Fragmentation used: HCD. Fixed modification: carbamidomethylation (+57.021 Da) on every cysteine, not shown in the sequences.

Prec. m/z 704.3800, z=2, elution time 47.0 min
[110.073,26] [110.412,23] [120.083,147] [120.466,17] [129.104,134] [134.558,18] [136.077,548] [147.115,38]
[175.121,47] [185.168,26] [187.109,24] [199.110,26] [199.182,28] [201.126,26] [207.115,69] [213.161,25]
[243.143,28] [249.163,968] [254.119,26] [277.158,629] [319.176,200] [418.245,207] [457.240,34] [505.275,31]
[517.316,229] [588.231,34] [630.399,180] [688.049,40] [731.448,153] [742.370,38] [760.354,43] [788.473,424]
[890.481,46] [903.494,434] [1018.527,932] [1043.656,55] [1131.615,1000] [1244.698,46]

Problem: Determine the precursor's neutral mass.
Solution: Mass (neutral) 1406.745 Da, computed as (m/z − 1.00728) × 2.

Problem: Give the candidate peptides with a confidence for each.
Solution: YLLDDGTLVVSGR (almost certain)

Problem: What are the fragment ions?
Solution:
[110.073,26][unassigned] [110.412,23][unassigned] [120.083,147][unassigned] [120.466,17][unassigned] [129.104,134][unassigned] [134.558,18][unassigned] [136.077,548][imm Y] [147.115,38][unassigned]
[175.121,47][y1] [185.168,26][internal-LV-CO] [187.109,24][internal-VS] [199.110,26][unassigned] [199.182,28][unassigned] [201.126,26][unassigned] [207.115,69][unassigned] [213.161,25][internal-LV]
[243.143,28][unassigned] [249.163,968][a2] [254.119,26][unassigned] [277.158,629][b2] [319.176,200][y3] [418.245,207][y4] [457.240,34][unassigned] [505.275,31][b4]
[517.316,229][y5] [588.231,34][unassigned] [630.399,180][y6] [688.049,40][unassigned] [731.448,153][y7] [742.370,38][unassigned] [760.354,43][b7-H2O] [788.473,424][y8]
[890.481,46][unassigned] [903.494,434][y9] [1018.527,932][y10] [1043.656,55][unassigned] [1131.615,1000][y11] [1244.698,46][y12]

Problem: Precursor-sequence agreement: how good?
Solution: The m/z should be 704.3775 in theory, so the error is +3.5 ppm.

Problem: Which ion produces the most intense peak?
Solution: Ion y11 is the peak at m/z 1131.615: the last 11 residues (LDDGTLVVSGR), charge 1+.

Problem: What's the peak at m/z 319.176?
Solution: m/z: 319.176 | Ion: y3 | Description: the last 3 residues (SGR), charge 1+

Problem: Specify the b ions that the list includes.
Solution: b2 and b4.